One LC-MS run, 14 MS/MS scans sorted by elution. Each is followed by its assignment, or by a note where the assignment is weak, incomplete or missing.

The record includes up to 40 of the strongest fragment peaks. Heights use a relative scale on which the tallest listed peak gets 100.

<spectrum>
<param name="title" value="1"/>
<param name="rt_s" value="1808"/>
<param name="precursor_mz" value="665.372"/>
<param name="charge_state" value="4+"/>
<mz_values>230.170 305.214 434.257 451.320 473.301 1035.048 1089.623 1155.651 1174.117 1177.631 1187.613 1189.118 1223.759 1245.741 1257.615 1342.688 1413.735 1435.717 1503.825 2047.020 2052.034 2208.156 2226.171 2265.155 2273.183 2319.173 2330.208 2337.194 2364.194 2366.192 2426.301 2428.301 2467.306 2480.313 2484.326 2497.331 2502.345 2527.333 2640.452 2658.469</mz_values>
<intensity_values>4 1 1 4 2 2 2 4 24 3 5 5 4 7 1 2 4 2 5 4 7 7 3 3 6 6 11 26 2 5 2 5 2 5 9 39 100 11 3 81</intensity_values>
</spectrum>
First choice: (+304.21)-ESSK(+304.21)DEEPQK(+304.21)DK(+304.21) with a sodium ion in place of a proton (+21.982 Da); the site is not settled (40%)
Explained peaks: 305.214: intact tag, 434.257: b1, 451.320: y1, 1155.651: b5, 1223.759: y5, 1435.717: b7, 1503.825: y7, 2208.156: b11, 2658.469: precursor

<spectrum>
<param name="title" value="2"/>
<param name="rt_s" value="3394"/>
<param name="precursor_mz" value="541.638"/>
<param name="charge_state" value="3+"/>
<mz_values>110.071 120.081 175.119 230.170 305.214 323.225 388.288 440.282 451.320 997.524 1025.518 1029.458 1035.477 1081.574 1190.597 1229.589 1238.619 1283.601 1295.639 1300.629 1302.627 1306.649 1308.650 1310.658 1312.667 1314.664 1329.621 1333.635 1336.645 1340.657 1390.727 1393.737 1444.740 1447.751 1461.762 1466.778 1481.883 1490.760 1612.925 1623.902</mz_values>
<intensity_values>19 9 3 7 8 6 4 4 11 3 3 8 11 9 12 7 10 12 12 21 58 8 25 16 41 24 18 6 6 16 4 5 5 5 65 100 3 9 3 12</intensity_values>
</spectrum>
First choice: not identified

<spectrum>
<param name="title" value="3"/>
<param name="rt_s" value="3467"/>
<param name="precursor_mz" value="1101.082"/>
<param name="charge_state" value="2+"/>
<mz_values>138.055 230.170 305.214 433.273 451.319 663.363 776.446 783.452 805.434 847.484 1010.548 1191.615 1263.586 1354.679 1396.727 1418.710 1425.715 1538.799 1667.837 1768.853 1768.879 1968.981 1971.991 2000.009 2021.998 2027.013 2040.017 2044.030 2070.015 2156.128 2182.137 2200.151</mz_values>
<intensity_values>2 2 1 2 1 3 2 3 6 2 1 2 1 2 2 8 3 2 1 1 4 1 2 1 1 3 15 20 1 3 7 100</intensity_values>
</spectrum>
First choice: (+304.21)-QTEIAYGTLDSGSTK(+304.21) and a sodium ion in place of a proton (+21.982 Da), position not fixed by the fragments (90%)
Explained peaks: 305.214: intact tag, 433.273: b1, 451.319: y1, 663.363: b3, 776.446: b4, 783.452: y5, 847.484: b5, 1010.548: b6, 1191.615: y9, 1354.679: y10, 1418.710: b10, 1425.715: y11, 1538.799: y12, 1667.837: y13, 1768.879: y14

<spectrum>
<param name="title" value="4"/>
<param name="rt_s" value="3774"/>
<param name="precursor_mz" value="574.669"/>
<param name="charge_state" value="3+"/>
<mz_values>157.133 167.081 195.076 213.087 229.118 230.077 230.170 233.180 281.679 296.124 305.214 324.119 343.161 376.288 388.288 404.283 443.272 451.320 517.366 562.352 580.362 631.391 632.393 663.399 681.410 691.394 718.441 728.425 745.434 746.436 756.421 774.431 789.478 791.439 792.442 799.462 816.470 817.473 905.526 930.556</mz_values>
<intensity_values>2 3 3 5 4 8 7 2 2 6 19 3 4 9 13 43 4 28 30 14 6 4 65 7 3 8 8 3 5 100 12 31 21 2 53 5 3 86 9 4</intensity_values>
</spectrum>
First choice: no reliable match

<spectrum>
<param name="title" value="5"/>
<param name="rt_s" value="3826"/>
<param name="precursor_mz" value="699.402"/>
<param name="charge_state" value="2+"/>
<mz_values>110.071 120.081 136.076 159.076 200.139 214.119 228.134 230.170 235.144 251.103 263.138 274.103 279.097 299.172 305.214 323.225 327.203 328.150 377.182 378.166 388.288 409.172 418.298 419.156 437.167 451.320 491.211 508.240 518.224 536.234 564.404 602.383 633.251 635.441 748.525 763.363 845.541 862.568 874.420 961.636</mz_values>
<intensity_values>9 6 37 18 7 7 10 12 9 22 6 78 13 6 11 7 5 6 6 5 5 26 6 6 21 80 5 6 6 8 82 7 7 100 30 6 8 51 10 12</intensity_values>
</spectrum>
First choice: SADYVNLALK(+304.21) (99%)
Modified residues: a TMTpro tag on K10 | Theoretical neutral mass: 1396.7887 Da | Backbone bonds with an ion: 8 of 9
Explained peaks: 136.076: Imm-Y, 159.076: b2, 200.139: NL-CO internal, 214.119: VN internal, 228.134: NL internal, 235.144: YV-CO internal, 251.103: DY-CO internal, 263.138: YV internal, 274.103: b3, 279.097: DY internal, 299.172: NLA internal, 305.214: intact tag, 327.203: VNL internal, 377.182: YVN internal, 378.166: DYV internal, 409.172: a4, 419.156: b4-H2O, 437.167: b4, 451.320: y1, 508.240: a5, 518.224: b5-H2O, 536.234: b5, 564.404: y2, 633.251: b6-NH3, 635.441: y3, 748.525: y4, 763.363: b7, 845.541: y5-NH3, 862.568: y5, 961.636: y6

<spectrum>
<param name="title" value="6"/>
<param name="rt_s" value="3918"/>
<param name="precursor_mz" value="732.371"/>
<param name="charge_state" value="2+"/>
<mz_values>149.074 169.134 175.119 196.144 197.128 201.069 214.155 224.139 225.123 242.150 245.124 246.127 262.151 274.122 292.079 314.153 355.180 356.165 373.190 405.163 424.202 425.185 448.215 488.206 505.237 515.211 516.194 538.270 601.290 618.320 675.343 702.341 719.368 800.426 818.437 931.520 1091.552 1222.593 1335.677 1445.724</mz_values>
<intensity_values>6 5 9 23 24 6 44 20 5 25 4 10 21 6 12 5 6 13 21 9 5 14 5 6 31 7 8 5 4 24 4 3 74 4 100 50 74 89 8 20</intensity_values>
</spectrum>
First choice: QLMC(+57.02)IVTLGGESR (99%)
Modified residues: carbamidomethylation on C4 | Theoretical neutral mass: 1462.7272 Da | Backbone bonds with an ion: 11 of 12
Explained peaks: 175.119: y1, 214.155: a2, 224.139: b2-H2O, 225.123: b2-NH3, 242.150: b2, 245.124: y2-NH3, 246.127: C(+57.02)I-CO internal, 262.151: y2, 274.122: C(+57.02)I internal, 292.079: MC(+57.02) internal, 355.180: b3-H2O, 356.165: b3-NH3, 373.190: b3, 405.163: LMC(+57.02) internal, 448.215: y4, 488.206: y5-NH3, 505.237: y5, 515.211: b4-H2O, 516.194: b4-NH3, 601.290: y6-NH3, 618.320: y6, 702.341: y7-NH3, 719.368: y7, 800.426: y8-H2O, 818.437: y8, 931.520: y9, 1091.552: y10, 1222.593: y11, 1335.677: y12

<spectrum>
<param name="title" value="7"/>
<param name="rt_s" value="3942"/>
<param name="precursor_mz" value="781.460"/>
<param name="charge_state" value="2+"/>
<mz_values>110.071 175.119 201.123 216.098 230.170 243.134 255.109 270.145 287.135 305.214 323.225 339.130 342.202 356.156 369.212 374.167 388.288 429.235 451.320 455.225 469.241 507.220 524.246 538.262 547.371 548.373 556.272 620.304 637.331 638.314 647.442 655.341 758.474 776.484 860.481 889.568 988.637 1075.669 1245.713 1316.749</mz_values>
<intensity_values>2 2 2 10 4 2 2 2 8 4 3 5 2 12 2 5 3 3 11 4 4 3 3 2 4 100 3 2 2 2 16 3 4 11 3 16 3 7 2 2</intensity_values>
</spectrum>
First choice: TNASISVLEVPK(+304.21) (99%)
Modified residues: a TMTpro tag on K12 | Theoretical neutral mass: 1560.9048 Da | Backbone bonds with an ion: 10 of 11
Explained peaks: 201.123: SI internal, 216.098: b2, 243.134: LE internal, 287.135: b3, 305.214: intact tag, 342.202: VLE internal, 356.156: b4-H2O, 374.167: b4, 429.235: SVLE internal, 451.320: y1, 469.241: b5-H2O, 548.373: y2, 556.272: b6-H2O, 647.442: y3, 655.341: b7-H2O, 758.474: y4-H2O, 776.484: y4, 889.568: y5, 988.637: y6, 1075.669: y7

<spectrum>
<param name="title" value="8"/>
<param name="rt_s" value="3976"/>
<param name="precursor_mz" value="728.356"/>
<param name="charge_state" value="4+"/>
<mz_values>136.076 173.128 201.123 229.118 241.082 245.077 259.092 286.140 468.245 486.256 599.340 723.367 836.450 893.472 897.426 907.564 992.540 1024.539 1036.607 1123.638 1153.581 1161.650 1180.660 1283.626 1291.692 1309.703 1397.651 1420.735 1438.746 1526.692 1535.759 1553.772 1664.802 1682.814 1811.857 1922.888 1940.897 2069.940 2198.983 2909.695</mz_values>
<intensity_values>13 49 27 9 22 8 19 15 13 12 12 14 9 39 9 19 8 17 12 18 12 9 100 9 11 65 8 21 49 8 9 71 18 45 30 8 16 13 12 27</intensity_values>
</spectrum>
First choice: SIVEGIIEEEEEDEEGSESVNK(+304.21)R (99%)
Modified residues: a TMTpro tag on K22 | Theoretical neutral mass: 2909.3950 Da | Backbone bonds with an ion: 15 of 22
Explained peaks: 173.128: a2, 201.123: b2, 229.118: VE internal, 241.082: EE-H2O internal, 245.077: ED internal, 259.092: EE internal, 286.140: VEG internal, 468.245: b5-H2O, 486.256: b5, 599.340: b6, 897.426: y13-H2O 2+, 907.564: y5, 1036.607: y6, 1123.638: y7, 1180.660: y8, 1291.692: y9-H2O, 1309.703: y9, 1420.735: y10-H2O, 1438.746: y10, 1535.759: y11-H2O, 1553.772: y11, 1664.802: y12-H2O, 1682.814: y12, 1811.857: y13, 1922.888: y14-H2O, 1940.897: y14, 2069.940: y15, 2198.983: y16

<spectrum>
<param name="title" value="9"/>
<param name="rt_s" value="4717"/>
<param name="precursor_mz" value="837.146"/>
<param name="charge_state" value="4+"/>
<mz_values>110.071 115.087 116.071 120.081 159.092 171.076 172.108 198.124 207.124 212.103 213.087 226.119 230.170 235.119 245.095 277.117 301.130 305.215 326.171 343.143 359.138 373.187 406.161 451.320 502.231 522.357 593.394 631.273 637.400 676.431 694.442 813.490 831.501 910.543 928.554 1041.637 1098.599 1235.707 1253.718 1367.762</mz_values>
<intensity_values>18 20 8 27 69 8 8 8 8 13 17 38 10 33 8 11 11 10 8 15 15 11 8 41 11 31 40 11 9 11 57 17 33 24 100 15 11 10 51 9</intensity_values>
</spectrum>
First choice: STSGP(+15.99)GMPMNWPQFEEWNPDLPHTAAK(+304.21) (30%); or STSGPGMPM(+15.99)NWPQFEEWNPDLPHTAAK(+304.21) (20%); or STSGPGM(+15.99)PMNWPQFEEWNPDLPHTAAK(+304.21) (20%); or STSGPGMPMNWPQFEEW(+15.99)NPDLPHTAAK(+304.21) (10%)
The doubt is over which residue is modified.
Explained peaks (best match): 110.071: Imm-H, 120.081: Imm-F, 159.092: Imm-W, 171.076: b2-H2O, 198.124: PQ-CO internal, 207.124: PH-CO internal, 212.103: NP internal, 213.087: PD internal, 226.119: PQ internal, 235.119: PH internal, 277.117: FE internal, 301.130: NW internal, 305.215: intact tag, 326.171: PDL internal, 343.143: PMN internal, 359.138: GP(+15.99)GM internal, 373.187: PQF internal, 406.161: FEE internal, 451.320: y1, 502.231: PQFE internal, 522.357: y2, 593.394: y3, 631.273: PQFEE internal, 676.431: y4-H2O, 694.442: y4, 813.490: y5-H2O, 831.501: y5, 910.543: y6-H2O, 928.554: y6, 1041.637: y7, 1235.707: y9-H2O, 1253.718: y9, 1367.762: y10

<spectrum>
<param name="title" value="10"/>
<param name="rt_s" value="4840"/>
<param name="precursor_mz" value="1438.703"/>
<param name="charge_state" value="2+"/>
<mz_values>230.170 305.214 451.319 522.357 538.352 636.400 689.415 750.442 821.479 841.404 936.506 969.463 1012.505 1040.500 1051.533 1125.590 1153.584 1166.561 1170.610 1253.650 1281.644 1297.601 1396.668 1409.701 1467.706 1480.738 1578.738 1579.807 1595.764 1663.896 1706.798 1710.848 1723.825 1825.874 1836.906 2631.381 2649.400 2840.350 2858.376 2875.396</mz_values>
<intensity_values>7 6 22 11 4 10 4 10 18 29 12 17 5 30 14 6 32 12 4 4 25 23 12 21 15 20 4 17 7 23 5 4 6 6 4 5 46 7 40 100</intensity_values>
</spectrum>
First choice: (+304.21)-Q(-17.03)FYDQALQQAVMDDDANNAK(+304.21) (70%)
Explained peaks: 305.214: intact tag, 451.319: y1, 522.357: y2, 636.400: y3, 750.442: y4, 821.479: y5, 841.404: b4, 936.506: y6, 969.463: b5, 1012.505: a6, 1040.500: b6, 1051.533: y7, 1125.590: a7, 1153.584: b7, 1166.561: y8, 1253.650: a8, 1281.644: b8, 1297.601: y9, 1396.668: y10, 1409.701: b9, 1467.706: y11, 1480.738: b10, 1578.738: y12-NH3, 1579.807: b11, 1595.764: y12, 1706.798: y13-NH3, 1710.848: b12, 1723.825: y13, 1825.874: b13, 1836.906: y14

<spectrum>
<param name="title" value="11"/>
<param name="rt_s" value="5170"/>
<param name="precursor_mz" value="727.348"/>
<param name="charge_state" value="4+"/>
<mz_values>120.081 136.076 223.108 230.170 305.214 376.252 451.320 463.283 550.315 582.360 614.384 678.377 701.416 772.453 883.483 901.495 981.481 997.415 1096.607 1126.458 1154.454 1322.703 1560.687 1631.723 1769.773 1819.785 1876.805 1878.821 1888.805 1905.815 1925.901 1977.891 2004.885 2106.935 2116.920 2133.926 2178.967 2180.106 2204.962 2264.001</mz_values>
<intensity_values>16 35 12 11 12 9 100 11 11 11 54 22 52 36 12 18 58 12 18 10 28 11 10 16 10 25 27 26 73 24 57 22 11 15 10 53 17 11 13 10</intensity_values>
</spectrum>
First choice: (+304.21)-ASSQSTDPLEAMAMGSVEASYK(+304.21) + a calcium ion in place of two protons (+37.947 Da) (site open) (90%)
Explained peaks: 136.076: Imm-Y, 305.214: intact tag, 376.252: b1, 451.320: y1, 463.283: b2, 550.315: b3, 614.384: y2, 678.377: b4, 701.416: y3, 772.453: y4, 883.483: y5-H2O, 901.495: y5, 981.481: b7, 1560.687: b12, 1631.723: b13, 1819.785: b15, 1888.805: b16-H2O, 1925.901: y15, 2116.920: b18-H2O

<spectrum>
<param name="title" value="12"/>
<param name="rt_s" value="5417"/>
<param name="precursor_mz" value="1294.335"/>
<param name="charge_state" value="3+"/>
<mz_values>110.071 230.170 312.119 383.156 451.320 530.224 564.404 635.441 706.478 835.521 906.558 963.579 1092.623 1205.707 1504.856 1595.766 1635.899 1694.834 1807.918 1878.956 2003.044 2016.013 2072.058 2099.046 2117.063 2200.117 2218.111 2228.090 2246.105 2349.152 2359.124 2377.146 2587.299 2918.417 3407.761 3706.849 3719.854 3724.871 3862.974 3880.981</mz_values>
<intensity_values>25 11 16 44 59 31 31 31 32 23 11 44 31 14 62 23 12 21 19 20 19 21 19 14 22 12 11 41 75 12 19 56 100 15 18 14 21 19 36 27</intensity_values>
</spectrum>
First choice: (+304.21)-QAEAFLN(-17.03)NQEYVLAHTEMPTTLEGAEAAIK(+304.21) (20%); or (+304.21)-QAEAFLNN(-17.03)QEYVLAHTEMPTTLEGAEAAIK(+304.21) (20%); or (+304.21)-Q(-17.03)AEAFLNNQEYVLAHTEMPTTLEGAEAAIK(+304.21) (15%); or (+304.21)-QAEAFLNNQ(-17.03)EYVLAHTEMPTTLEGAEAAIK(+304.21) (15%)
The doubt is over which residue is modified.
Explained peaks (best match): 110.071: Imm-H, 451.320: y1, 564.404: y2, 635.441: y3, 706.478: y4, 835.521: y5, 906.558: y6, 963.579: y7, 1092.623: y8, 1205.707: y9, 1504.856: y12, 1595.766: b11, 1635.899: y13, 1694.834: b12, 1807.918: b13, 1878.956: b14, 2003.044: y16, 2016.013: b15, 2099.046: b16-H2O, 2117.063: b16, 2218.111: a17, 2228.090: b17-H2O, 2246.105: b17, 2349.152: a18, 2359.124: b18-H2O, 2377.146: b18, 2918.417: b23, 3880.981: precursor

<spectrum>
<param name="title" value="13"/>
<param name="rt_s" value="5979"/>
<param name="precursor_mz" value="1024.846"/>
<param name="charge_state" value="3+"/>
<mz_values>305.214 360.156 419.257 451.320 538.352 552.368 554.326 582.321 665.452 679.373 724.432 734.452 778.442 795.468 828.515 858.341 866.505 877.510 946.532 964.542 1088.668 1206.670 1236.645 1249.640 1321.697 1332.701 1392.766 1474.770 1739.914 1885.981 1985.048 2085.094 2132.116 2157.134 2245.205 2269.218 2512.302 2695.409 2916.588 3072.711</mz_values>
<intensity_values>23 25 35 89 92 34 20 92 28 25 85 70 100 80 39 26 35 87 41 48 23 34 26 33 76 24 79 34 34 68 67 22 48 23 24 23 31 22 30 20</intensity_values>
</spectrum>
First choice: (+304.21)-NYPVVSIEDPFD(-18.01)QDDWAAWSK(+304.21) (30%); or (+304.21)-NYPVVSIEDPFDQD(-18.01)DWAAWSK(+304.21) (30%); or (+304.21)-NYPVVSIEDPFDQDD(-18.01)WAAWSK(+304.21) (30%)
The doubt is over which residue is modified.
Explained peaks (best match): 305.214: intact tag, 360.156: DPF internal, 419.257: b1, 451.320: y1, 538.352: y2, 554.326: a2, 582.321: b2, 679.373: b3, 724.432: y3, 778.442: b4, 795.468: y4, 866.505: y5, 877.510: b5, 946.532: b6-H2O, 964.542: b6, 1206.670: b8, 1321.697: b9

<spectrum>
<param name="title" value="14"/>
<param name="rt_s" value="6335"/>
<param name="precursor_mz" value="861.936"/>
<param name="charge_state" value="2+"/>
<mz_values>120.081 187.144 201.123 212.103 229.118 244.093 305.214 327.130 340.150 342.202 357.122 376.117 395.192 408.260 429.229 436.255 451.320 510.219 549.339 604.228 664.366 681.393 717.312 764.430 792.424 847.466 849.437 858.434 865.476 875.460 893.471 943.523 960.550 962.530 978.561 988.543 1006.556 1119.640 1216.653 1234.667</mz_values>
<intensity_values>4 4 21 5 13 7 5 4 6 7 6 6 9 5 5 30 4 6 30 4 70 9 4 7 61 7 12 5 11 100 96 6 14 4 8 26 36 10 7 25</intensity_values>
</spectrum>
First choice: (+304.21)-MLDQTLLDLN(-17.03)EM (70%)
Explained peaks: 201.123: LD-CO internal, 229.118: LD internal, 244.093: DQ internal, 305.214: intact tag, 340.150: LN(-17.03)E internal, 342.202: LLD internal, 376.117: y3, 408.260: a1, 436.255: b1, 549.339: b2, 604.228: y5, 664.366: b3, 717.312: y6, 764.430: a4, 792.424: b4, 865.476: a5, 875.460: b5-H2O, 893.471: b5, 978.561: a6, 988.543: b6-H2O, 1006.556: b6, 1119.640: b7, 1216.653: b8-H2O, 1234.667: b8

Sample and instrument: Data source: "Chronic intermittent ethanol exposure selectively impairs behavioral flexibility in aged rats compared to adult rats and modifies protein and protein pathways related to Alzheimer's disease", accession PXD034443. Material from Rattus norvegicus was analysed. Sample conditions: material: hippocampus; time: young adult (8 weeks old at start); tmt mix: ethanol gavage and water gavage rats; fraction: 22. Proteolysis: trypsin. Mass spectrometer: Q Exactive HF.